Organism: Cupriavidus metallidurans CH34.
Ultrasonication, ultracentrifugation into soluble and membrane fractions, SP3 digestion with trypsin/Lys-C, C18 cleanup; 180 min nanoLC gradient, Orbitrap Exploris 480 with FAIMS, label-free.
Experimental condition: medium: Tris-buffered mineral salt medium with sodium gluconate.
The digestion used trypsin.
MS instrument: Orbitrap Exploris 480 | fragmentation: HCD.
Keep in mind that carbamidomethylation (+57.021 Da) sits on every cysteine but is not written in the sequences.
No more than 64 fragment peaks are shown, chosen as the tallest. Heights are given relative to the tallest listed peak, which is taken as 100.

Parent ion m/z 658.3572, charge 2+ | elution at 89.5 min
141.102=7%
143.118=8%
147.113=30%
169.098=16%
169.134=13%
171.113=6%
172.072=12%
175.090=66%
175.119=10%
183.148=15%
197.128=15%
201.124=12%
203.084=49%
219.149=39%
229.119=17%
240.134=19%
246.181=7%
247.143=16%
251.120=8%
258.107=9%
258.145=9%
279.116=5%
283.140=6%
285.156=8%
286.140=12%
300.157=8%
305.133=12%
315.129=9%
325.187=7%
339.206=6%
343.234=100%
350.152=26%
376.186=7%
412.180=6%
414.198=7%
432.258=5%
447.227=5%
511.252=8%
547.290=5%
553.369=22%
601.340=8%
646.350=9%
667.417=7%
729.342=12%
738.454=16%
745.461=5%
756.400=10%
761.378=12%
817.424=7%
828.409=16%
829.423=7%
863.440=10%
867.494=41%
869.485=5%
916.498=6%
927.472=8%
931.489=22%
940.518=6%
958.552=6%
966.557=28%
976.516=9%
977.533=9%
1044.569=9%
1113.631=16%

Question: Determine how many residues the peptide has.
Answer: The peptide is 12 residues long.

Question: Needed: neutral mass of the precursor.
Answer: Mass (neutral) 1314.700 Da, computed as (m/z − 1.00728) × 2.

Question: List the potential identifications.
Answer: AMFVEANPIPVK - near certain

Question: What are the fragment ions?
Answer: 147.11 = y1; 169.13 = internal PV-CO; 175.09 = a2; 197.13 = internal PV; 201.12 = internal VE-CO; 203.08 = b2; 219.15 = internal FV-CO; 229.12 = internal VE; 246.18 = y2; 247.14 = internal FV; 251.12 = internal MF-CO; 279.12 = internal MF; 283.14 = internal ANP; 300.16 = internal VEA; 315.13 = internal EAN; 325.19 = internal NPI; 343.23 = y3; 350.15 = b3; 376.19 = internal FVE; 412.18 = internal EANP; 414.20 = internal VEAN; 553.37 = y5; 667.42 = y6; 738.45 = y7; 867.49 = y8; 966.56 = y9; 1113.63 = y10

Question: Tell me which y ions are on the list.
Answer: y1, y2, y3, y5, y6, y7, y8, y9 and y10.

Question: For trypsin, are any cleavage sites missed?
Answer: None.